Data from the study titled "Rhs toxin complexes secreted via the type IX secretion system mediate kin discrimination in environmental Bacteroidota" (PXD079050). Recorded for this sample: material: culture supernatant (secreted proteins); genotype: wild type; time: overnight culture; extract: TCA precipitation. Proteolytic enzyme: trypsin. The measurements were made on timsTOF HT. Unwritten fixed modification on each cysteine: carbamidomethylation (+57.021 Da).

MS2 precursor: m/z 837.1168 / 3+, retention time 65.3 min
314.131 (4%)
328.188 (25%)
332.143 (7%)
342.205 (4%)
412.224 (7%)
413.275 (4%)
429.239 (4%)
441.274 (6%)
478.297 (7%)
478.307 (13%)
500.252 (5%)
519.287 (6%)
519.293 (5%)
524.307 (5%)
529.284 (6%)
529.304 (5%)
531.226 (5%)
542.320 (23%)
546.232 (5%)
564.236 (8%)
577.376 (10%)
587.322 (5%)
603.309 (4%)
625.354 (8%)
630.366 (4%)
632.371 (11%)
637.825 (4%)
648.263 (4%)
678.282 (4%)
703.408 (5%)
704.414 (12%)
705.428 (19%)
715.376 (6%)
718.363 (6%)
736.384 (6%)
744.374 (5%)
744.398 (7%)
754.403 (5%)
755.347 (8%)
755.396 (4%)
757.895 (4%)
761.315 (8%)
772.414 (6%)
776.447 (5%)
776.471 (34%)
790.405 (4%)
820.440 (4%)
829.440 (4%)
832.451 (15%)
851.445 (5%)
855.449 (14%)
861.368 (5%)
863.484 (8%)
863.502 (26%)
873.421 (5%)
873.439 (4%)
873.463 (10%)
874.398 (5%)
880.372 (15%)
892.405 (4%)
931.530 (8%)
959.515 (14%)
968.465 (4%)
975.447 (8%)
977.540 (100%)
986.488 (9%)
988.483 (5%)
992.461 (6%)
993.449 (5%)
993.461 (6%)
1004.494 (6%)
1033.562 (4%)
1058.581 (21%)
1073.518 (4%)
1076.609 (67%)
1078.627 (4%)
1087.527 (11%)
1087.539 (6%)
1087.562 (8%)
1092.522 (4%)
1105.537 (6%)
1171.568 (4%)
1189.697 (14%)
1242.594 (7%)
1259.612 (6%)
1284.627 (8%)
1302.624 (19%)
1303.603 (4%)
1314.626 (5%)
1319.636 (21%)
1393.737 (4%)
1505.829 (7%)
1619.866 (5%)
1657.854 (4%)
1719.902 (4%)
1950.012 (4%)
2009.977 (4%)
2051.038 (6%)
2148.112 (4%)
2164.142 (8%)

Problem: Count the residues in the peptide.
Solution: The peptide is 23 residues long.

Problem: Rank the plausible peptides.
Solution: VDILTTETMTNTLVNSAQVFAIK
Assignment confidence: 0.99

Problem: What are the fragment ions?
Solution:
ion	m/z
b3	328.188
internal DIL	342.205
a4	413.275
b4	441.274
y4	478.307
b5-H2O	524.307
b5	542.320
y5	577.376
b6-H2O	625.354
y6	705.428
b7-H2O	754.403
b7	772.414
y7	776.471
b8-H2O	855.449
y8	863.502
b8	873.463
y9-H2O	959.515
y9	977.540
b9-H2O	986.488
b9	1004.494
y10-H2O	1058.581
y10	1076.609
b10-H2O	1087.539
b10	1105.537
y11	1189.697
b12-H2O	1302.624
b12-NH3	1303.603
y14	1505.829
y15-NH3	1619.866
y16-H2O	1719.902
y18-H2O	1950.012
y19-H2O	2051.038
y20-H2O	2164.142
Probable co-eluting peptide: MASILAGATTTAGSEITVEALSSVAR, charge 3, m/z 836.44; its peaks: y5 519.287, b6 587.322, y6 632.371, y7 703.408, y8 832.451, y9 931.530